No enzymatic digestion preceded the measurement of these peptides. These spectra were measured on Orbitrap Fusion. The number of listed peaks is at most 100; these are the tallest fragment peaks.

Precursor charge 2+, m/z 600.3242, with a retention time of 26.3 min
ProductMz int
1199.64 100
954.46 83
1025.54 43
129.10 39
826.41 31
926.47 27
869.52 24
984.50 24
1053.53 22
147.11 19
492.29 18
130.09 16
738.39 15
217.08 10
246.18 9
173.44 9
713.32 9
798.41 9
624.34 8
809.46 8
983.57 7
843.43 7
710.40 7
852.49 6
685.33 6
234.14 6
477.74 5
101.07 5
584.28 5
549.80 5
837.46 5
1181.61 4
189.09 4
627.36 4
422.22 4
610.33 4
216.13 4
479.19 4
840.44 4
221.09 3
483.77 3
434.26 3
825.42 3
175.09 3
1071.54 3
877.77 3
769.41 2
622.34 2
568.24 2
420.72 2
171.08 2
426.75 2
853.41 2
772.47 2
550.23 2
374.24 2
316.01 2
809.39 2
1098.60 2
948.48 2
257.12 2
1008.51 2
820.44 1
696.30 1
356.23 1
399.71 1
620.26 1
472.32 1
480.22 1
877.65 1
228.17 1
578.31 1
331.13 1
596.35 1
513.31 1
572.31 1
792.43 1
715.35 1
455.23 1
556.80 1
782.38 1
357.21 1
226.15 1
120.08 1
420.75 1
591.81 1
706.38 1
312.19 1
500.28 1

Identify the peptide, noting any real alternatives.
1) TDNPRELQVK, probability 99%

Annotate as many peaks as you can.
1199.64: prec, 954.46: b8, 1025.54: a9, 129.10: y1-18, 826.41: b7, 926.47: a8, 869.52: y7, 1053.53: b9, 147.11: y1, 492.29: y8(2+), 130.09: y1-17, 217.08: b2, 246.18: y2, 713.32: b6, 798.41: a7, 624.34: int(PRELQ), 983.57: y8, 852.49: y7-17, 685.33: a6, 477.74: b8(2+), 101.07: imm. Q, 584.28: b5, 549.80: y9(2+), 189.09: a2, 483.77: y8-17(2+), 426.75: y7-17(2+), 772.47: y6, 374.24: y3, 809.39: b7-17, 696.30: b6-17, 356.23: y3-18, 228.17: y2-18, 331.13: b3, 357.21: y3-17, 591.81: prec-17(2+)

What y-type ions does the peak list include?
y1, y2, y3, y6, y7, y8 and y9.

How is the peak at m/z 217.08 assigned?
That peak, m/z 217.08, is b2: the first 2 residues (TD), charge 1+.